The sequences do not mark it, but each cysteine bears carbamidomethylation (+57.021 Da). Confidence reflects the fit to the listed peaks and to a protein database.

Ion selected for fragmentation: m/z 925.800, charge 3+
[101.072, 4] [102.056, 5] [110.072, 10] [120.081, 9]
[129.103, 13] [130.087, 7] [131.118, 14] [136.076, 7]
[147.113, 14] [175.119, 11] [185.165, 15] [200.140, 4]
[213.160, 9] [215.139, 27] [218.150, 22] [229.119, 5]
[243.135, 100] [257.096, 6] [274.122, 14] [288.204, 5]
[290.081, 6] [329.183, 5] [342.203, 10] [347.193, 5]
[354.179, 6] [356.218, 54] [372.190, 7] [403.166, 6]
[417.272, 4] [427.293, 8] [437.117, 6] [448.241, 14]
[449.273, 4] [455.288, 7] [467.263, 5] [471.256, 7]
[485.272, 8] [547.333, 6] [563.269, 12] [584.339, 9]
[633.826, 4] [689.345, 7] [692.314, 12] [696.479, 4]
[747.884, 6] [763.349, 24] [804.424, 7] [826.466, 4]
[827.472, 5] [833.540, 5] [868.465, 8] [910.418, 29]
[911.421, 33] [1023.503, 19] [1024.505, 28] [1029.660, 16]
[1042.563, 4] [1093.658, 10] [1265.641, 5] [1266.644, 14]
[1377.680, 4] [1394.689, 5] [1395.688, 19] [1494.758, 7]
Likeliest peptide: ICEM[Oxidation]AAYFTHSNLQPVHM[Oxidation]ILVLR
Assignment confidence: high
Modifications: oxidation on M4 and oxidation on M18
Elemental formula: C123H195N33O34S3
Calculated monoisotopic mass: 2774.3706 Da
From protein: Coatomer subunit alpha (COPA, P53621)
Position in protein: 1084-1106
Species: Homo sapiens
Residues the ladder does not order: I1-C2, M4-A6, Y7-Q14, P15-V16, H17-V21
Assigned peaks: 1029.660 y9-CH4SO | 274.122 b2 | 175.119 y1 | 110.072 immonium H | 1093.658 y9 | 120.081 immonium F | 136.076 immonium Y | 403.166 b3 | 547.333 y9²⁺ | 102.056 immonium E | 833.540 y7-CH4SO | 288.204 y2 | 449.273 y7²⁺ | 101.072 immonium Q | 696.479 y6-CH4SO | 1042.563 y17²⁺ | 417.272 y7-CH4SO²⁺

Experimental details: Sample from Homo sapiens. Proteins were cut into peptides with trypsin. Which instrument and fragmentation? Q Exactive and HCD.